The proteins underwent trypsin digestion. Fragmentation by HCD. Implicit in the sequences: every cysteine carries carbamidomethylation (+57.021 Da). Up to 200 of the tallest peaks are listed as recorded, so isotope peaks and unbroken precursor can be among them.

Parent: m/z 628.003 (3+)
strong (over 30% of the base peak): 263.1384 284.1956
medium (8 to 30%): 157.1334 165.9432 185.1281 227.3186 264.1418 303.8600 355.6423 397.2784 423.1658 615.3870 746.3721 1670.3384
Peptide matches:
* LAVIYTSEENFVIGQAK - 90%
PTMs: none | Molecular formula: C86H136N20O27 | Calculated monoisotopic mass: 1880.9884 Da | Share of listed intensity explained: 36% | Bonds covered: 4 of 16 | Residues whose order the peaks leave open: L1-A2, Y5-F11, V12-K17
Peaks accounted for: {"157.1334": "a2", "185.1281": "b2", "284.1956": "b3", "397.2784": "b4", "615.3870": "y6"}